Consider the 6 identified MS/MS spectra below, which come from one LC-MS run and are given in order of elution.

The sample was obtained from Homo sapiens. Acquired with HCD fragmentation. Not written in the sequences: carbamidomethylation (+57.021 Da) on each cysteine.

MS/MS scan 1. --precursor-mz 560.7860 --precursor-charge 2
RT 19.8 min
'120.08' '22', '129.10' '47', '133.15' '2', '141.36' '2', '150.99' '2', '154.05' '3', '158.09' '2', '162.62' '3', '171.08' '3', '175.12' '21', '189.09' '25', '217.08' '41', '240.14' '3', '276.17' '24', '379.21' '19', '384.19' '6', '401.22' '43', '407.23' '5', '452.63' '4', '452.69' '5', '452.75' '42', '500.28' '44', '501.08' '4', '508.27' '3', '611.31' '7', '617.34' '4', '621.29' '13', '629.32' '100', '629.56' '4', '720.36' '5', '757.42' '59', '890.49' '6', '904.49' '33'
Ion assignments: 120.08 = imm. F | 158.09 = y1-NH3 | 175.12 = y1 | 189.09 = a2 | 217.08 = b2 | 276.17 = internal-FK | 379.21 = y6^2+ | 384.19 = y3-NH3 | 401.22 = y3 | 452.75 = y7^2+ | 500.28 = y4 | 611.31 = y5-H2O | 621.29 = b5 | 629.32 = y5 | 720.36 = b6 | 757.42 = y6 | 904.49 = y7
Rank 1: SEFKEVPER
Probability correct: 99%
Not ruled out: nothing close
Organism: Homo sapiens
Order not shown by the fragments: S1-E2, P7-E8

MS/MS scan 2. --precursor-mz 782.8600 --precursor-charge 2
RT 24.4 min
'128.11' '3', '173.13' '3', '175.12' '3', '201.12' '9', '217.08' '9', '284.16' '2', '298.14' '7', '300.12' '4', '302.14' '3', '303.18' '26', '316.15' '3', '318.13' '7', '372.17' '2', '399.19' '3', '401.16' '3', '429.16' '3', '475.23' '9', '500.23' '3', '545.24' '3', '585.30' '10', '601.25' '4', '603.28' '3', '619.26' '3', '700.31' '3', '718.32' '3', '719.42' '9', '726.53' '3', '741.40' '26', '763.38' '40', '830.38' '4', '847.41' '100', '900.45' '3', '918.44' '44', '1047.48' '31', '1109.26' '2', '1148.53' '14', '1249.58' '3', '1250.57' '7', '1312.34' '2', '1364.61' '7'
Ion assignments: 173.13 = a2 | 175.12 = y1 | 201.12 = b2 | 217.08 = internal-TD | 298.14 = b3-H2O | 300.12 = internal-TDT-H2O | 302.14 = internal-TEA | 303.18 = y2 | 316.15 = b3 | 318.13 = internal-TDT | 399.19 = b4-H2O | 475.23 = y4 | 500.23 = b5-H2O | 545.24 = internal-PFQGD | 603.28 = y5 | 700.31 = b7-H2O | 718.32 = b7 | 830.38 = y7-NH3 | 847.41 = y7 | 918.44 = y8 | 1047.48 = y9 | 1148.53 = y10 | 1249.58 = y11 | 1364.61 = y12
Rank 1: VTDTTEAPFQGDQR
Probability correct: 90%
Not ruled out: nothing close
Organism: Homo sapiens
Order not shown by the fragments: V1-T2, P8-F9, G11-D12

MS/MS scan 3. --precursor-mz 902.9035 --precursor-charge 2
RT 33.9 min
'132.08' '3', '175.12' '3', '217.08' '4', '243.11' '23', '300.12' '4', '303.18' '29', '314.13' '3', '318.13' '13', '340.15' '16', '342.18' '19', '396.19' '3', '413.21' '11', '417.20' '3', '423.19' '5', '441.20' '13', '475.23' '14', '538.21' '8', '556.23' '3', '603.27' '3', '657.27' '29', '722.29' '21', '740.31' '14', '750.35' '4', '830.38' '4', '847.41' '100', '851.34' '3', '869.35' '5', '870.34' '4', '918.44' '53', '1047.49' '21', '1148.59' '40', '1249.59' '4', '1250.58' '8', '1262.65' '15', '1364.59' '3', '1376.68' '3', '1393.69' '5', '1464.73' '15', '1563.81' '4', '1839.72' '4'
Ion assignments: 175.12 = y1 | 217.08 = internal-TD | 300.12 = internal-TDT-H2O | 303.18 = y2 | 318.13 = internal-TDT | 340.15 = b3 | 417.20 = internal-VTDT | 423.19 = b4-H2O | 441.20 = b4 | 475.23 = y4 | 538.21 = b5-H2O | 556.23 = b5 | 657.27 = b6 | 740.31 = b7-H2O | 750.35 = y6 | 830.38 = y7-NH3 | 847.41 = y7 | 869.35 = b8-H2O | 870.34 = b8-NH3 | 918.44 = y8 | 1047.49 = y9 | 1249.59 = y11 | 1364.59 = y12
Rank 1: (-17.03)-QEVTDTTEAPFQGDQR
Probability correct: 99%
Not ruled out: nothing close
Organism: Homo sapiens
Order not shown by the fragments: Q1-V3, F11-Q12, G13-D14

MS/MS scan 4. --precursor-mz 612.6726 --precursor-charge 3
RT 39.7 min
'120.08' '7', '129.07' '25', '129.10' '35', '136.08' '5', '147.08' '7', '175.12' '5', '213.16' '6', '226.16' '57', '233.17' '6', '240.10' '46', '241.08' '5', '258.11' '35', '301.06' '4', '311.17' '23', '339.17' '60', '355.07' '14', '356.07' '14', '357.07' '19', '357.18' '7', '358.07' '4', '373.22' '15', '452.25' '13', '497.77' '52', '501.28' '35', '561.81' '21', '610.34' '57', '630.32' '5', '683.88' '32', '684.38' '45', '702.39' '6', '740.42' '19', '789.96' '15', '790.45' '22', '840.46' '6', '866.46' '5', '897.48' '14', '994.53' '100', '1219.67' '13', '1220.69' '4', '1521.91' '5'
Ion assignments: 120.08 = imm. F | 175.12 = y1 | 213.16 = internal-VL | 226.16 = internal-PK | 240.10 = b2-H2O | 241.08 = b2-NH3 | 258.11 = b2 | 339.17 = b3-H2O | 357.18 = b3 | 373.22 = internal-FPK | 452.25 = b4-H2O | 497.77 = y9^2+ | 501.28 = y4 | 561.81 = y10^2+ | 610.34 = y11^2+ | 630.32 = y5 | 683.88 = y12^2+ | 684.38 = y12^2+ M+1 | 740.42 = y13^2+ | 789.96 = y14^2+ | 840.46 = y7 | 897.48 = y8 | 994.53 = y9 | 1219.67 = y11
Rank 1: EQVLFPKPGPLEPTQR
Probability correct: 99%
Not ruled out: nothing close
Organism: Homo sapiens
Order not shown by the fragments: E1-Q2, P10-L11, P13-Q15

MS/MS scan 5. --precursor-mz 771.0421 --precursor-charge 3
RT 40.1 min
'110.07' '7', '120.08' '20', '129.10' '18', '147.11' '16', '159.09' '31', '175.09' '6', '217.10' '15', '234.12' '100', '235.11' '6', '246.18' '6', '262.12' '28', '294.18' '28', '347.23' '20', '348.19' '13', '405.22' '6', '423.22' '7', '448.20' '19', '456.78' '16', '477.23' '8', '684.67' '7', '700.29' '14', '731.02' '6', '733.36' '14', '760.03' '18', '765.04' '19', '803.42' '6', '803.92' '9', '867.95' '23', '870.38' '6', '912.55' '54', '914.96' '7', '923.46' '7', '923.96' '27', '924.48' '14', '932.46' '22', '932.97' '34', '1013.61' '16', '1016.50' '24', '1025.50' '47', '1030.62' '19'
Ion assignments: 110.07 = imm. H | 120.08 = imm. F | 129.10 = y1-H2O | 147.11 = y1 | 159.09 = imm. W | 234.12 = a2 | 246.18 = y2 | 262.12 = b2 | 347.23 = y3 | 448.20 = b3 | 456.78 = y8^2+ | 700.29 = b12^2+ | 765.04 = p-H2O^3+ | 803.42 = y15^2+ | 867.95 = y16^2+ | 912.55 = y8 | 923.46 = y17-H2O^2+ | 923.96 = y17-NH3^2+ | 932.46 = y17^2+ | 932.97 = y17^2+ M+1 | 1013.61 = y9 | 1016.50 = y18-H2O^2+ | 1025.50 = y18^2+
Rank 1: NFWEESHGSSHTPQNLITVK
Probability correct: 90%
Not ruled out: nothing close
Organism: Homo sapiens
Order not shown by the fragments: N1-F2, S6-H11, P13-I17

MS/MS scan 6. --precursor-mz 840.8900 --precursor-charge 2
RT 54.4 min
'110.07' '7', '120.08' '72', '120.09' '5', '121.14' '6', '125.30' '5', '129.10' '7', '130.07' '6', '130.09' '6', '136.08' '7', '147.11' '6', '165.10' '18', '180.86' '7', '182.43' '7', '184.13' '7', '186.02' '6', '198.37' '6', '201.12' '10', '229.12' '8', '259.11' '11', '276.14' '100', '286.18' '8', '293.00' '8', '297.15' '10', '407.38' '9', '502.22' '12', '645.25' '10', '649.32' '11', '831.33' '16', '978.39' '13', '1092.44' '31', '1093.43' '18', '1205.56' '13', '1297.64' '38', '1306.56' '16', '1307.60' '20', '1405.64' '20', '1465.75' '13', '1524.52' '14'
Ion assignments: 110.07 = imm. H | 120.08 = imm. F | 201.12 = internal-VT | 259.11 = b2-NH3 | 276.14 = b2 | 645.25 = y6 | 831.33 = y7 | 978.39 = y8 | 1092.44 = y9 | 1306.56 = y11 | 1405.64 = y12
Rank 1: FQVTLNFWEESHGS
Probability correct: 90%
Not ruled out: nothing close
Organism: Homo sapiens
Order not shown by the fragments: F1-Q2, T4-L5, E9-S14